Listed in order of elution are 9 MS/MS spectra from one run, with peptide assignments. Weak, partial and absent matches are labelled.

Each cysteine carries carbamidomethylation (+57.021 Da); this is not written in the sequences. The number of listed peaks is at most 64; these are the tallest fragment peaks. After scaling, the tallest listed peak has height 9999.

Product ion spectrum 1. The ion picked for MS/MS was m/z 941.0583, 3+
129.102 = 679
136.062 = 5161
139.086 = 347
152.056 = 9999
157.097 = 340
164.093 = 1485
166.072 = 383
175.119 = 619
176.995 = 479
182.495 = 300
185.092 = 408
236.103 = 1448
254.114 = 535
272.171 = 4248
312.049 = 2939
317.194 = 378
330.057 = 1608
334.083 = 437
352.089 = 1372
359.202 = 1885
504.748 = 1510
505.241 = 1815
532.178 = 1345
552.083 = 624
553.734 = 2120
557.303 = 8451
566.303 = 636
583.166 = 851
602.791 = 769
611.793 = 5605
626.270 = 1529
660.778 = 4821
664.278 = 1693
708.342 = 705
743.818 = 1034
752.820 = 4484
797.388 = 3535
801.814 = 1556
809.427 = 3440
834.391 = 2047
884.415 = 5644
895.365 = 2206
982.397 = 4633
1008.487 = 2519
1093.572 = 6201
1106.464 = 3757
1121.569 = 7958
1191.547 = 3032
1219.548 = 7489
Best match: AT(+79.97)ASPRPSSGNIPSS(+79.97)PTASGGGS(+79.97)PTSPR (0.55) or ATAS(+79.97)PRPSSGNIPS(+79.97)SPTASGGGS(+79.97)PTSPR (0.25) or AT(+79.97)ASPRPSSGNIPS(+79.97)SPTASGGGS(+79.97)PTSPR (0.05)
Observed mass: 2820.153 Da
Labelled peaks, assuming the first:
129.102 = 679 ?
136.062 = 5161 ?
139.086 = 347 ?
152.056 = 9999 ?
157.097 = 340 internal SP-CO
164.093 = 1485 ?
166.072 = 383 ?
175.119 = 619 y1
176.995 = 479 ?
182.495 = 300 ?
185.092 = 408 internal SP
236.103 = 1448 ?
254.114 = 535 ?
272.171 = 4248 y2
312.049 = 2939 ?
317.194 = 378 ?
330.057 = 1608 ?
334.083 = 437 ?
352.089 = 1372 internal PSS(+79.97)
359.202 = 1885 y3
504.748 = 1510 b11-H3PO4²⁺
505.241 = 1815 ?
532.178 = 1345 ?
552.083 = 624 ?
553.734 = 2120 b11²⁺
557.303 = 8451 y5
566.303 = 636 b6-H3PO4
583.166 = 851 ?
602.791 = 769 ?
611.793 = 5605 ?
626.270 = 1529 y13²⁺
660.778 = 4821 y14-H3PO4²⁺
664.278 = 1693 b6
708.342 = 705 ?
743.818 = 1034 ?
752.820 = 4484 y16-H3PO4²⁺
797.388 = 3535 y9-H3PO4
801.814 = 1556 y16²⁺
809.427 = 3440 ?
834.391 = 2047 ?
884.415 = 5644 y10-H3PO4
895.365 = 2206 y9
982.397 = 4633 y10
1008.487 = 2519 b11-H3PO4
1093.572 = 6201 ?
1106.464 = 3757 b11
1121.569 = 7958 b12-H3PO4
1191.547 = 3032 a12
1219.548 = 7489 b12

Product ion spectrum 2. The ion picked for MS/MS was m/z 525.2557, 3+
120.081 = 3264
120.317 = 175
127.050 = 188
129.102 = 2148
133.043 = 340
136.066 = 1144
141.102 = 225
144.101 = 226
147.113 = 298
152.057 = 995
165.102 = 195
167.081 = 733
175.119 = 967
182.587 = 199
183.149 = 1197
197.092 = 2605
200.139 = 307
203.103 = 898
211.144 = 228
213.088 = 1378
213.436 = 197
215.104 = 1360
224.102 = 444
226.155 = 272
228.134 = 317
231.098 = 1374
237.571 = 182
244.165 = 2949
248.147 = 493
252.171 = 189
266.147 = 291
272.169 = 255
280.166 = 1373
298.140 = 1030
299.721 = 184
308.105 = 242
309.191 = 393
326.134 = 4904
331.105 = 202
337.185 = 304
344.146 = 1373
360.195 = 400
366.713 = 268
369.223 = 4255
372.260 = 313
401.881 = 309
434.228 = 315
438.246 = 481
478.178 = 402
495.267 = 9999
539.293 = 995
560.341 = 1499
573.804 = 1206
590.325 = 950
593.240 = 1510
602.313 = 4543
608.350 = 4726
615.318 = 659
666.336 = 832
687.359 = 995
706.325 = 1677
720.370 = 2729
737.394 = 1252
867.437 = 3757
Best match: GGLTS(+79.97)PIFCSTKPK with an M+1 precursor (0.95)
Modified residues: phosphorylation on S5
Observed mass: 1572.745 Da (M+1 peak)
Labelled peaks:
120.081 = 3264 Imm-F
120.317 = 175 ?
127.050 = 188 ?
129.102 = 2148 y1-H2O
133.043 = 340 Imm-C(cam)
136.066 = 1144 ?
141.102 = 225 ?
144.101 = 226 ?
147.113 = 298 y1
152.057 = 995 ?
165.102 = 195 ?
167.081 = 733 ?
175.119 = 967 ?
182.587 = 199 ?
183.149 = 1197 ?
197.092 = 2605 ?
200.139 = 307 a3
203.103 = 898 ?
211.144 = 228 ?
213.088 = 1378 ?
213.436 = 197 ?
215.104 = 1360 ?
224.102 = 444 ?
226.155 = 272 y2-H2O
228.134 = 317 b3
231.098 = 1374 ?
237.571 = 182 ?
244.165 = 2949 y2
248.147 = 493 ?
252.171 = 189 ?
266.147 = 291 ?
272.169 = 255 ?
280.166 = 1373 ?
298.140 = 1030 ?
299.721 = 184 ?
308.105 = 242 ?
309.191 = 393 ?
326.134 = 4904 ?
331.105 = 202 ?
337.185 = 304 ?
344.146 = 1373 ?
360.195 = 400 ?
366.713 = 268 ?
369.223 = 4255 ?
372.260 = 313 y3
401.881 = 309 ?
434.228 = 315 y7²⁺
438.246 = 481 ?
478.178 = 402 ?
495.267 = 9999 ?
539.293 = 995 y9²⁺
560.341 = 1499 y5
573.804 = 1206 y10-H3PO4²⁺
590.325 = 950 ?
593.240 = 1510 b6
602.313 = 4543 ?
608.350 = 4726 ?
615.318 = 659 ?
666.336 = 832 ?
687.359 = 995 ?
706.325 = 1677 b7
720.370 = 2729 y6
737.394 = 1252 ?
867.437 = 3757 y7

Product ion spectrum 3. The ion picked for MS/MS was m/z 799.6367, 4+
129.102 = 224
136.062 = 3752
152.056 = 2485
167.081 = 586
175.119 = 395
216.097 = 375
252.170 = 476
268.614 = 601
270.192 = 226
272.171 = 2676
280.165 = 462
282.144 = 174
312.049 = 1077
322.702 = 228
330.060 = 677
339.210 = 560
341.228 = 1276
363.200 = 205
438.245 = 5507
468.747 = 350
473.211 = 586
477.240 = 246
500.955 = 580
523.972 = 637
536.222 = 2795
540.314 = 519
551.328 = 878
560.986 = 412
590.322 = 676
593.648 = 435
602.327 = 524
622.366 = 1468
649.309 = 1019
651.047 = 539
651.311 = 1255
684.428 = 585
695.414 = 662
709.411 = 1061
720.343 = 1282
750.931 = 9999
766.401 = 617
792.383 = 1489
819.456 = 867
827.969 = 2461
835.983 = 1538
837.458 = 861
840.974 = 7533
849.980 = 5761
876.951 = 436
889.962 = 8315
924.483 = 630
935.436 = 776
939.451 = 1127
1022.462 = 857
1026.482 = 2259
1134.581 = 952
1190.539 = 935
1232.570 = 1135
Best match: ALRPPHGPPRPGALT(+79.97)PTPS(+79.97)LSSQALPS(+79.97)PR (0.65) or ALRPPHGPPRPGALT(+79.97)PT(+79.97)PSLSSQALPS(+79.97)PR (0.20)
Observed mass: 3194.518 Da
Labelled peaks, assuming the first:
129.102 = 224 ?
136.062 = 3752 ?
152.056 = 2485 ?
167.081 = 586 ?
175.119 = 395 y1
216.097 = 375 internal SQ
252.170 = 476 ?
268.614 = 601 y4²⁺
270.192 = 226 internal LR
272.171 = 2676 y2
280.165 = 462 ?
282.144 = 174 ?
312.049 = 1077 ?
322.702 = 228 ?
330.060 = 677 ?
339.210 = 560 ?
341.228 = 1276 b3
363.200 = 205 ?
438.245 = 5507 y4-H3PO4
468.747 = 350 ?
473.211 = 586 ?
477.240 = 246 ?
500.955 = 580 ?
523.972 = 637 ?
536.222 = 2795 y4
540.314 = 519 b10²⁺
551.328 = 878 y5-H3PO4
560.986 = 412 ?
590.322 = 676 ?
593.648 = 435 ?
602.327 = 524 ?
622.366 = 1468 y6-H3PO4
649.309 = 1019 y5
651.047 = 539 ?
651.311 = 1255 y12-H3PO4²⁺
684.428 = 585 ?
695.414 = 662 ?
709.411 = 1061 b14²⁺
720.343 = 1282 y6
750.931 = 9999 b15-H3PO4²⁺
766.401 = 617 ?
792.383 = 1489 ?
819.456 = 867 ?
827.969 = 2461 ?
835.983 = 1538 ?
837.458 = 861 y8-H3PO4
840.974 = 7533 ?
849.980 = 5761 b17-H3PO4²⁺
876.951 = 436 ?
889.962 = 8315 b17-H2O²⁺
924.483 = 630 y9-H3PO4
935.436 = 776 y8
939.451 = 1127 ?
1022.462 = 857 y9
1026.482 = 2259 ?
1134.581 = 952 ?
1190.539 = 935 ?
1232.570 = 1135 ?

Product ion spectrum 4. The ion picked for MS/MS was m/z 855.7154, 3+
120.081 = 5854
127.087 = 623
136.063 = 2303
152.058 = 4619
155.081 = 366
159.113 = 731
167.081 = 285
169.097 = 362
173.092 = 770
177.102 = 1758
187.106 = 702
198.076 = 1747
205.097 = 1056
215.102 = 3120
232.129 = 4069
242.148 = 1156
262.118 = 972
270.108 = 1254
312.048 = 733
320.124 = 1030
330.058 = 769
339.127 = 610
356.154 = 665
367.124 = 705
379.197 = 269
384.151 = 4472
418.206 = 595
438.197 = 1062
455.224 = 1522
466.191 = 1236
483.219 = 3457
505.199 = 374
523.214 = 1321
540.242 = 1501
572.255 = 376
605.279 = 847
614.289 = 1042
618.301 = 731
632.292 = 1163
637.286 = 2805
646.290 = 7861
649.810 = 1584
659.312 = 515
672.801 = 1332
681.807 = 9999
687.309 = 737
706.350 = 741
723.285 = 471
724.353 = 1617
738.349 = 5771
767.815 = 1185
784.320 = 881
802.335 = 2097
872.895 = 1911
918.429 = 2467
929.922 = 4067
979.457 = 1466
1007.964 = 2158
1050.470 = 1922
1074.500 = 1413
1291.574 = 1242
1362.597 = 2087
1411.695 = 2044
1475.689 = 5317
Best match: unidentified
Observed mass: 2564.124 Da

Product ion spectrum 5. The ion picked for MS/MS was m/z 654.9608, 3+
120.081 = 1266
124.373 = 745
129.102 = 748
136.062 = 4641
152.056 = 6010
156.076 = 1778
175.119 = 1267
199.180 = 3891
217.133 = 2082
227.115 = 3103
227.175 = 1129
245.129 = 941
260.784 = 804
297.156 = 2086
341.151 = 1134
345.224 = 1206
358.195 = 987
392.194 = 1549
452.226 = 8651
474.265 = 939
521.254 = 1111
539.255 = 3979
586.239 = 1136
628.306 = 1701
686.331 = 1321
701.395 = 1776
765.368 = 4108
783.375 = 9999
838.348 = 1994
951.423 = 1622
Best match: MQDSS(+79.97)PVELLPFSPQAH (0.70) or MQDS(+79.97)SPVELLPFSPQAH (0.20)
Observed mass: 1961.861 Da
Labelled peaks, assuming the first:
120.081 = 1266 Imm-F
124.373 = 745 ?
129.102 = 748 ?
136.062 = 4641 ?
152.056 = 6010 ?
156.076 = 1778 y1
175.119 = 1267 ?
199.180 = 3891 internal LL-CO
217.133 = 2082 internal PF-CO
227.115 = 3103 y2
227.175 = 1129 internal LL
245.129 = 941 internal PF
260.784 = 804 ?
297.156 = 2086 internal PQA
341.151 = 1134 ?
345.224 = 1206 ?
358.195 = 987 ?
392.194 = 1549 y7²⁺
452.226 = 8651 y4
474.265 = 939 ?
521.254 = 1111 y5-H2O
539.255 = 3979 y5
586.239 = 1136 ?
628.306 = 1701 internal PFSPQA
686.331 = 1321 y6
701.395 = 1776 ?
765.368 = 4108 y7-H2O
783.375 = 9999 y7
838.348 = 1994 ?
951.423 = 1622 ?

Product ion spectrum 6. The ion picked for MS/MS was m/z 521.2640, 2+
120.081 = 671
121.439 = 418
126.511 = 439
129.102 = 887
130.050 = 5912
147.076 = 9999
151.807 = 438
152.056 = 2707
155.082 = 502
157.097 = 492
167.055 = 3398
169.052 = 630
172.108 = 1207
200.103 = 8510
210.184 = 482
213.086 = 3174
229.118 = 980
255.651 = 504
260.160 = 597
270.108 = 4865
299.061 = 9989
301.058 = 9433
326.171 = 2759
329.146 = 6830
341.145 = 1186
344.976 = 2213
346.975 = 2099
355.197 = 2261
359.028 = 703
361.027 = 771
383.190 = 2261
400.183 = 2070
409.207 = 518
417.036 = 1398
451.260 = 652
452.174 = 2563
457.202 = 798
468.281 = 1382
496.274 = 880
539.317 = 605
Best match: (+43.01)-GVEAGPDLLQ (0.90)
Modified residues: carbamylation on the N-terminus
Observed mass: 1040.513 Da
Labelled peaks:
120.081 = 671 ?
121.439 = 418 ?
126.511 = 439 ?
129.102 = 887 ?
130.050 = 5912 y1-NH3
147.076 = 9999 y1
151.807 = 438 ?
152.056 = 2707 ?
155.082 = 502 ?
157.097 = 492 ?
167.055 = 3398 ?
169.052 = 630 ?
172.108 = 1207 a2
200.103 = 8510 b2
210.184 = 482 ?
213.086 = 3174 ?
229.118 = 980 ?
255.651 = 504 ?
260.160 = 597 y2
270.108 = 4865 internal GPD
299.061 = 9989 ?
301.058 = 9433 ?
326.171 = 2759 internal PDL
329.146 = 6830 b3
341.145 = 1186 internal AGPD
344.976 = 2213 ?
346.975 = 2099 ?
355.197 = 2261 ?
359.028 = 703 ?
361.027 = 771 ?
383.190 = 2261 internal GPDL
400.183 = 2070 b4
409.207 = 518 ?
417.036 = 1398 ?
451.260 = 652 ?
452.174 = 2563 ?
457.202 = 798 b5
468.281 = 1382 ?
496.274 = 880 ?
539.317 = 605 ?

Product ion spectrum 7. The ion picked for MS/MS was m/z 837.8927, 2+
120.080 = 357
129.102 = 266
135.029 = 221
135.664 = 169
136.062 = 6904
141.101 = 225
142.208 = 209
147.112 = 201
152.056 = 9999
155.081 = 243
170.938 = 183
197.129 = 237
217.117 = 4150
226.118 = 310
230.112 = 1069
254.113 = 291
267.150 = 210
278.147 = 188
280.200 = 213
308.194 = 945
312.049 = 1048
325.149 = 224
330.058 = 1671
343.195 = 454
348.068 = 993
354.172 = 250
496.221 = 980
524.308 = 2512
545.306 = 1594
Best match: TQLWASEPGT(+79.97)PPLPT (0.35) or TQLWAS(+79.97)EPGTPPLPT (0.05)
Observed mass: 1673.771 Da
Labelled peaks, assuming the first:
120.080 = 357 ?
129.102 = 266 ?
135.029 = 221 ?
135.664 = 169 ?
136.062 = 6904 ?
141.101 = 225 ?
142.208 = 209 ?
147.112 = 201 ?
152.056 = 9999 ?
155.081 = 243 ?
170.938 = 183 ?
197.129 = 237 ?
217.117 = 4150 y2
226.118 = 310 ?
230.112 = 1069 b2
254.113 = 291 ?
267.150 = 210 ?
278.147 = 188 ?
280.200 = 213 ?
308.194 = 945 internal PPL
312.049 = 1048 ?
325.149 = 224 ?
330.058 = 1671 ?
343.195 = 454 b3
348.068 = 993 ?
354.172 = 250 ?
496.221 = 980 ?
524.308 = 2512 y5
545.306 = 1594 ?

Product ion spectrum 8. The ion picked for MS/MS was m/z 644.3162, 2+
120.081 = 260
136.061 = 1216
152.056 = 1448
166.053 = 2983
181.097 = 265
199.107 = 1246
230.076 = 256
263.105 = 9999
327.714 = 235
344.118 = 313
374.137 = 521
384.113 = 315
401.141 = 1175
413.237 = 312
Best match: DNNGVIGLLEPM(+15.99) (0.90)
Modified residues: oxidation on M12
Observed mass: 1286.618 Da
Labelled peaks:
120.081 = 260 ?
136.061 = 1216 ?
152.056 = 1448 ?
166.053 = 2983 y1
181.097 = 265 ?
199.107 = 1246 y2-CH4SO
230.076 = 256 b2
263.105 = 9999 y2
327.714 = 235 ?
344.118 = 313 b3
374.137 = 521 y3-H2O
384.113 = 315 b4-NH3
401.141 = 1175 b4
413.237 = 312 internal GLLE

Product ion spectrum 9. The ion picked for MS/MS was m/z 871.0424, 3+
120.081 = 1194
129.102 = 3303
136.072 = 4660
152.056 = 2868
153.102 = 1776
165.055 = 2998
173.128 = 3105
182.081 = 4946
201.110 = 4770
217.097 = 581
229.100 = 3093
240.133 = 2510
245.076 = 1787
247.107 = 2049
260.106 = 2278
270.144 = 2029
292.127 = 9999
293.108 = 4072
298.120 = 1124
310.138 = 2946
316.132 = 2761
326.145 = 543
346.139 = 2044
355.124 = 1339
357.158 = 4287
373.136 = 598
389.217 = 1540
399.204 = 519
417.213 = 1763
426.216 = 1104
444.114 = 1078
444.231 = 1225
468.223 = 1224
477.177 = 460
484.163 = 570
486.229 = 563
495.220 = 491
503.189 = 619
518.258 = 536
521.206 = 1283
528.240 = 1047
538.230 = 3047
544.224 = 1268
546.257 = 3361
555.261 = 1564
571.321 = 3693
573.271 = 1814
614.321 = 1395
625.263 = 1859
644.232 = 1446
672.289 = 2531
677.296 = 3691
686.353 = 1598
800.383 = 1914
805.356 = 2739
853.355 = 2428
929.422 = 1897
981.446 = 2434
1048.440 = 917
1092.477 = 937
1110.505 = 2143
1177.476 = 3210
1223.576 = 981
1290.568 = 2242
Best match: S(+79.97)LSFEMQQDELIEKPMSPMQY (0.65) or SLS(+79.97)FEMQQDELIEKPMSPMQY (0.30)
Observed mass: 2610.105 Da
Labelled peaks, assuming the first:
120.081 = 1194 Imm-F
129.102 = 3303 ?
136.072 = 4660 ?
152.056 = 2868 ?
153.102 = 1776 ?
165.055 = 2998 ?
173.128 = 3105 ?
182.081 = 4946 y1
201.110 = 4770 ?
217.097 = 581 ?
229.100 = 3093 ?
240.133 = 2510 ?
245.076 = 1787 ?
247.107 = 2049 ?
260.106 = 2278 ?
270.144 = 2029 b3-H3PO4
292.127 = 9999 y2-H2O
293.108 = 4072 y2-NH3
298.120 = 1124 internal PMS-H2O
310.138 = 2946 y2
316.132 = 2761 internal PMS
326.145 = 543 ?
346.139 = 2044 ?
355.124 = 1339 internal QDE-H2O
357.158 = 4287 internal PMQ
373.136 = 598 internal QDE
389.217 = 1540 ?
399.204 = 519 ?
417.213 = 1763 b4-H3PO4
426.216 = 1104 ?
444.114 = 1078 ?
444.231 = 1225 ?
468.223 = 1224 ?
477.177 = 460 ?
484.163 = 570 ?
486.229 = 563 ?
495.220 = 491 ?
503.189 = 619 internal MQQD
518.258 = 536 ?
521.206 = 1283 y4-NH3
528.240 = 1047 ?
538.230 = 3047 y4
544.224 = 1268 internal PMSPM
546.257 = 3361 b5-H3PO4
555.261 = 1564 ?
571.321 = 3693 ?
573.271 = 1814 ?
614.321 = 1395 ?
625.263 = 1859 y5
644.232 = 1446 b5
672.289 = 2531 ?
677.296 = 3691 b6-H3PO4
686.353 = 1598 ?
800.383 = 1914 ?
805.356 = 2739 b7-H3PO4
853.355 = 2428 y7
929.422 = 1897 ?
981.446 = 2434 y8
1048.440 = 917 b9-H3PO4
1092.477 = 937 y9-H2O
1110.505 = 2143 ?
1177.476 = 3210 b10-H3PO4
1223.576 = 981 y10
1290.568 = 2242 b11-H3PO4

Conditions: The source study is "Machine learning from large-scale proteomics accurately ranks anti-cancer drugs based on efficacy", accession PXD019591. The sample analysed here came from Homo sapiens. Sample details: material: cancer cell line. The proteins underwent trypsin digestion. Data were collected on Q Exactive Plus.